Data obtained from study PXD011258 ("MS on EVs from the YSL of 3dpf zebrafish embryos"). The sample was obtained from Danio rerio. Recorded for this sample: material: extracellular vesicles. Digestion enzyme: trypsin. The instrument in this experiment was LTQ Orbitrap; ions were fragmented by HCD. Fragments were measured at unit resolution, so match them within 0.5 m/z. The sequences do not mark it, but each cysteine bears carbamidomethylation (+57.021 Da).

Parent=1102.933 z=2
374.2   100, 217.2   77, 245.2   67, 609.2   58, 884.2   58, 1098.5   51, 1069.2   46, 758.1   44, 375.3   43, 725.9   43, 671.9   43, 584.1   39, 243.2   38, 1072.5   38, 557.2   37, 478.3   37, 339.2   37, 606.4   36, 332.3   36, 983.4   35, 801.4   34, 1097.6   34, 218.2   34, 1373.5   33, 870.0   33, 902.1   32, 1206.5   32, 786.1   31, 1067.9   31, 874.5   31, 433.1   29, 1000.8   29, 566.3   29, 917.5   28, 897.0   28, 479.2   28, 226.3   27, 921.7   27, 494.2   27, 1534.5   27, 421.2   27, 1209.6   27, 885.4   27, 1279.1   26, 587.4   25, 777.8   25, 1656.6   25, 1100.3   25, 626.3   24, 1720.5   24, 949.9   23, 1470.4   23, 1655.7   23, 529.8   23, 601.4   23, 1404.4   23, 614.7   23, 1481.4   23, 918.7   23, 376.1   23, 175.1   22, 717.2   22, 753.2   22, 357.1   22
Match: MIEINAECM[Oxidation]NVCDMGMDR
Match probability: 99%
Mods: oxidation on M9 | Monoisotopic mass: 2203.8499 Da | Bond coverage: 10 of 17 | Source protein: Beta-crystallin B1 (crybb1l1, E7F8M1) | Organism: Danio rerio | Stretches of unproven order: M1-I2, I4-N5, A6-E7, C8-N10, C12-D13, M16-D17
Annotation: 374.2 -> b3+; 217.2 -> a2+; 245.2 -> b2+; 609.2 -> y5+; 884.2 -> y7+; 478.3 -> y4+; 983.4 -> y8+; 801.4 -> b7+; 421.2 -> y3+; 885.4 -> y7+ 13C; 601.4 -> b5+; 1404.4 -> y11+; 175.1 -> y1+; 357.1 -> b3-NH3+